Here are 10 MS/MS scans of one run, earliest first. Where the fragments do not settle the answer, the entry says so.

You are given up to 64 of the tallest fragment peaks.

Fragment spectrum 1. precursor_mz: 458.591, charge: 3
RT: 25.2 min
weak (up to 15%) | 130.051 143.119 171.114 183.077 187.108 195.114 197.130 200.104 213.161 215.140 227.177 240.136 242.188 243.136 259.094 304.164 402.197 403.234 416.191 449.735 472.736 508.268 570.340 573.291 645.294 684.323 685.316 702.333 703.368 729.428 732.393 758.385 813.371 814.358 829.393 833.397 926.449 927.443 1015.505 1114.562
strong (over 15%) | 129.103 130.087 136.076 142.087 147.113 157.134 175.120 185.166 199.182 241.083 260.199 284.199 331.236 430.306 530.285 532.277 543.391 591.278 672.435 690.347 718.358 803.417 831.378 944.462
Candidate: K[Carboxymethyl]KEEEELVALK
Estimated probability: 65%
Other candidates: KK[Carboxymethyl]EEEELVALK (5%)
Neutral mass: 1372.751 Da
Matched peaks (top candidate): 129.103 = y1-18; 130.087 = y1-17; 143.119 = int. VA-28; 147.113 = y1; 171.114 = int. VA; 185.166 = int. LV-28; 213.161 = int. LV; 215.140 = int. EL-28; 241.083 = int. EE-18; 242.188 = y2-18; 243.136 = int. EL; 259.094 = int. EE; 260.199 = y2; 284.199 = int. LVA; 331.236 = y3; 416.191 = b6^2+; 430.306 = y4; 472.736 = b7^2+; 530.285 = y9^2+; 543.391 = y5; 573.291 = b4; 672.435 = y6; 684.323 = b5-18; 685.316 = b5-17; 702.333 = b5; 813.371 = b6-18; 814.358 = b6-17; 831.378 = b6; 926.449 = b7-18; 927.443 = b7-17; 944.462 = b7; 1114.562 = b9

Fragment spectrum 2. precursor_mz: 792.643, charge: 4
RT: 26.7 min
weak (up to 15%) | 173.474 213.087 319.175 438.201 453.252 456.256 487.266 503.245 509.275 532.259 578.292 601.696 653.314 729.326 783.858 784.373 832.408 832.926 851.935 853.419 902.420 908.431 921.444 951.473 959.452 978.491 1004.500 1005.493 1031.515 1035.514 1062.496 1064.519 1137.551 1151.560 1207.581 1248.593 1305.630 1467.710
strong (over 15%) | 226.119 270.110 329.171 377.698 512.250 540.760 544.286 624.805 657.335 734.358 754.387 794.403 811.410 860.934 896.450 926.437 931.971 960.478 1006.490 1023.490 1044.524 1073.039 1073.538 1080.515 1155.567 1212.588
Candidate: unidentified
Neutral mass: 3166.543 Da

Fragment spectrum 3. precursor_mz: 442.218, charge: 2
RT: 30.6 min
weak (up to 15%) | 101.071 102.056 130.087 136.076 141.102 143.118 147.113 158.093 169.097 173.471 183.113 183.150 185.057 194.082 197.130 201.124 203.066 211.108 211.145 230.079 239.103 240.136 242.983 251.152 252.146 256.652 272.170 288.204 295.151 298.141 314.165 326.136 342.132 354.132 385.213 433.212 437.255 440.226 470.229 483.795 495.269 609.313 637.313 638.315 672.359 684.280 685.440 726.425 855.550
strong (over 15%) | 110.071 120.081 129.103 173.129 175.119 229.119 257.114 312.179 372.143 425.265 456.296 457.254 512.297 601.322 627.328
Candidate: [Formyl]-DLDSLHR
Estimated probability: 85%
Other candidates: -
Mods: formylation on the N-terminus
Bonds covered: 5 of 6
Neutral mass: 882.421 Da
Matched peaks: 110.071 = Imm-H; 158.093 = y1-17; 173.129 = int. SL-28; 175.119 = y1; 183.113 = int. SL-18; 185.057 = int. DS-18; 201.124 = int. SL; 203.066 = int. DS; 229.119 = a2; 239.103 = b2-18; 251.152 = int. LH; 256.652 = y4^2+; 257.114 = b2; 295.151 = y2-17; 312.179 = y2; 314.165 = y5^2+; 354.132 = b3-18; 372.143 = b3; 425.265 = y3; 433.212 = p-18^2+; 495.269 = y4-17; 512.297 = y4; 609.313 = y5-18; 627.328 = y5

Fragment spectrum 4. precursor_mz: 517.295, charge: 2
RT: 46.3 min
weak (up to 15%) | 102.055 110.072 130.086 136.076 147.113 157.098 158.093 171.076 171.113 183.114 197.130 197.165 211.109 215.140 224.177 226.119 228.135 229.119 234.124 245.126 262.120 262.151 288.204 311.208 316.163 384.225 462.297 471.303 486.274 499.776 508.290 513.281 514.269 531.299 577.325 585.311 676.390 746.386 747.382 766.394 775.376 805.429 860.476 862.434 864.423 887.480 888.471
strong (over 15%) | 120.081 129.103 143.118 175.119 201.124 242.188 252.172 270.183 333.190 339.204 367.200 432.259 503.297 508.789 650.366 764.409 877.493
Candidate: [Formyl]-KLNFAVASR
Estimated probability: 90%
Other candidates: -
Mods: formylation on the N-terminus
Bonds covered: 8 of 8
Neutral mass: 1032.575 Da
Matched peaks: 120.081 = Imm-F; 129.103 = a1; 143.118 = int. AV-28; 157.098 = b1; 158.093 = y1-17; 171.113 = int. AV; 175.119 = y1; 228.135 = int. LN; 234.124 = int. NF-28; 242.188 = a2; 245.126 = y2-17; 252.172 = b2-18; 262.120 = int. NF; 262.151 = y2; 270.183 = b2; 316.163 = y3-17; 333.190 = y3; 367.200 = b3-17; 384.225 = b3; 432.259 = y4; 486.274 = y5-17; 503.297 = y5; 508.290 = p-18^2+; 513.281 = b4-18; 514.269 = b4-17; 531.299 = b4; 585.311 = b5-17; 650.366 = y6; 747.382 = y7-17; 764.409 = y7; 877.493 = y8

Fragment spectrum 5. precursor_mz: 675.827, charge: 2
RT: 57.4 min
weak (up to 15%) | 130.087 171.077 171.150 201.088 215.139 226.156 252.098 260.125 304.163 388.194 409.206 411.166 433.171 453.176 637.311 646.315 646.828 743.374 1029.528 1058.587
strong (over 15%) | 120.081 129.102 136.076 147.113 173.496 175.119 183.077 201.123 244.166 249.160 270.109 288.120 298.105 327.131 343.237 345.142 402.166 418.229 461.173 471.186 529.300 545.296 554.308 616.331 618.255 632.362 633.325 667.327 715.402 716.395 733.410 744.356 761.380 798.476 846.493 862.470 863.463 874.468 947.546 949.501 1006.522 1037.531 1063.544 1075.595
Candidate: [Formyl]-TASGGSFVASDVPK
Estimated probability: 85%
Other candidates: -
Mods: formylation on the N-terminus
Bonds covered: 11 of 13
Neutral mass: 1349.639 Da
Matched peaks: 120.081 = Imm-F; 129.102 = y1-18; 130.087 = y1-17; 147.113 = y1; 183.077 = b2-18; 201.088 = b2; 226.156 = y2-18; 244.166 = y2; 260.125 = a3; 270.109 = b3-18; 288.120 = b3; 327.131 = b4-18; 343.237 = y3; 345.142 = b4; 402.166 = b5; 471.186 = b6-18; 545.296 = y5; 616.331 = y6; 618.255 = b7-18; 715.402 = y7; 862.470 = y8; 949.501 = y9; 1006.522 = y10; 1063.544 = y11

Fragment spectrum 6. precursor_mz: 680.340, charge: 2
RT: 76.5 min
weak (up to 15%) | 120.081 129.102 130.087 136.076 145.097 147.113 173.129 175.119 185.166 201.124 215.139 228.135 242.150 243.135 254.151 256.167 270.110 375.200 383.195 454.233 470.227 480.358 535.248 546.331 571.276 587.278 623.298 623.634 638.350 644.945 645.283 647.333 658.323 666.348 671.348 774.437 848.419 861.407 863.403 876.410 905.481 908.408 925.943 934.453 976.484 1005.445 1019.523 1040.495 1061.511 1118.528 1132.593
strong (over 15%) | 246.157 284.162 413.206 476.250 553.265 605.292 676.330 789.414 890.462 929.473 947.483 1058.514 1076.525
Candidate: [Formyl]-AALEGTLAETEAR
Estimated probability: 90%
Other candidates: -
Mods: formylation on the N-terminus
Bonds covered: 10 of 12
Neutral mass: 1358.665 Da
Matched peaks: 175.119 = y1; 215.139 = int. TL; 243.135 = int. LE; 246.157 = y2; 256.167 = a3; 284.162 = b3; 375.200 = y3; 413.206 = b4; 470.227 = b5; 476.250 = y4; 553.265 = b6-18; 571.276 = b6; 587.278 = y5-18; 605.292 = y5; 658.323 = y6-18; 666.348 = b7-18; 676.330 = y6; 789.414 = y7; 890.462 = y8; 929.473 = y9-18; 947.483 = y9; 1058.514 = y10-18; 1076.525 = y10

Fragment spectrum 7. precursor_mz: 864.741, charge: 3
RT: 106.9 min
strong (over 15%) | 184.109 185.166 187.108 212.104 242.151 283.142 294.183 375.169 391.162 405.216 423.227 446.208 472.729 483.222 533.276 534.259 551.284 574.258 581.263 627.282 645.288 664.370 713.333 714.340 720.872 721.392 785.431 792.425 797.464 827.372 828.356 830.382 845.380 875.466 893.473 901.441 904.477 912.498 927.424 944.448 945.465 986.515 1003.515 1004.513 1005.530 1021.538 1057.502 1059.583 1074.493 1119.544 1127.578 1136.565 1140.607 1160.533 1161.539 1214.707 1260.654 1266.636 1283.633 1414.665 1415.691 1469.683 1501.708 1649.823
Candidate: R[Deamidated]AAAEGSSNVFSMFDQTQIQEFK
Estimated probability: 90%
Other candidates: -
Mods: citrullination on R1
Bonds covered: 13 of 22
Neutral mass: 2591.201 Da
Matched peaks: 212.104 = b2-17; 242.151 = int. QI; 283.142 = b3-17; 294.183 = y2; 391.162 = int. FDQ; 405.216 = y3-18; 423.227 = y3; 472.729 = b10^2+; 483.222 = b5-17; 533.276 = y4-18; 534.259 = y4-17; 551.284 = y4; 581.263 = b12-17^2+; 627.282 = b7-17; 664.370 = y5; 792.425 = y6; 827.372 = b9-18; 828.356 = b9-17; 845.380 = b9; 875.466 = y7-18; 893.473 = y7; 927.424 = b10-17; 944.448 = b10; 1004.513 = y8-17; 1021.538 = y8; 1074.493 = b11-17; 1119.544 = y9-17; 1136.565 = y9; 1160.533 = b12-18; 1161.539 = b12-18 iso1; 1283.633 = y10; 1414.665 = y11; 1501.708 = y12

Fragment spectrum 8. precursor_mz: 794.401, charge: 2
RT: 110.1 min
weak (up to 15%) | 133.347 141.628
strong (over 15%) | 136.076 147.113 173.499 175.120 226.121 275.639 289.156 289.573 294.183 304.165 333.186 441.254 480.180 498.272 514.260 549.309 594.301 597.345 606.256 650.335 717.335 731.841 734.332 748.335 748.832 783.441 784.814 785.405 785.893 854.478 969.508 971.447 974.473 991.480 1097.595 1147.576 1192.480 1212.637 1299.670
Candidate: [Formyl]-FISDKDASVVGFFK
Estimated probability: 80%
Other candidates: -
Neutral mass: 1586.787 Da
Matched peaks: 147.113 = y1; 289.156 = b2; 294.183 = y2; 304.165 = int. VGF; 441.254 = y3; 498.272 = y4; 549.309 = y10^2+; 597.345 = y5; 650.335 = y12^2+; 734.332 = b6; 783.441 = y7; 785.405 = p-18^2+; 785.893 = p-17^2+; 854.478 = y8; 969.508 = y9; 991.480 = b9; 1097.595 = y10; 1147.576 = b11; 1212.637 = y11; 1299.670 = y12

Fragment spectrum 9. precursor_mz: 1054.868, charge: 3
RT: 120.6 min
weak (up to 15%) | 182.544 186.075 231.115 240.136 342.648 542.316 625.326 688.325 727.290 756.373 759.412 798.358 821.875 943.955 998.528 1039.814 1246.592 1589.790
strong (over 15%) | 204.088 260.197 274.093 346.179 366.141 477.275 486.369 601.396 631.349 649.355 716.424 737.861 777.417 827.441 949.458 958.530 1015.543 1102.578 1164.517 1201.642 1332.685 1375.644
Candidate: VTYLTAQGDPAEEVVGTVMVSGNQN[Deamidated]DLLLK
Estimated probability: 98%
Other candidates: -
Mods: deamidation on N25
Bonds covered: 16 of 29
Neutral mass: 3161.582 Da
Matched peaks: 231.115 = int. VM; 260.197 = y2; 346.179 = b3-18; 477.275 = b4; 486.369 = y4; 601.396 = y5; 631.349 = b6-18; 649.355 = b6; 716.424 = y6; 759.412 = b7-18; 777.417 = b7; 827.441 = y7-17; 949.458 = b9; 958.530 = y8; 998.528 = y9-17; 1015.543 = y9; 1102.578 = y10; 1201.642 = y11; 1246.592 = b12; 1332.685 = y12; 1375.644 = b13; 1589.790 = y15

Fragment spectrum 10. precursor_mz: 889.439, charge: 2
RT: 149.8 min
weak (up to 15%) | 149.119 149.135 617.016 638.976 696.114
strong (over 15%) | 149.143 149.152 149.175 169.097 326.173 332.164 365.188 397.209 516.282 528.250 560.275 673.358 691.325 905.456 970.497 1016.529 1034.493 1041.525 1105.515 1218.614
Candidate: [Formyl]-SIPAYLAETLYYAM[Oxidation]K
Estimated probability: 90%
Other candidates: -
Mods: formylation on the N-terminus and oxidation on M14
Bonds covered: 9 of 14
Neutral mass: 1776.863 Da
Matched peaks: 169.097 = int. PA; 326.173 = b3; 332.164 = int. PAY; 365.188 = y3; 397.209 = b4; 516.282 = int. PAYLA; 528.250 = y4; 560.275 = b5; 673.358 = b6; 691.325 = y5; 905.456 = y7; 970.497 = y8-64; 1034.493 = y8; 1041.525 = y9-64; 1105.515 = y9; 1218.614 = y10

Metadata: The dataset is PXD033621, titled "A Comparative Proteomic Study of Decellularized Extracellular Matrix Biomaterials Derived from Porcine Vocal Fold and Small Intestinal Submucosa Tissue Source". Organism: Sus scrofa. The study compares the proteomes of decellularized extracellular matrix (dECM) biomaterials from two porcine tissue sources. Native vocal fold tissue, vocal fold dECM, and a commercial small intestinal submucosa dECM were each analysed in six runs. Experimental condition: material: vocal fold; treatment: decellularized. Protease used: trypsin. Acquired on Orbitrap Fusion.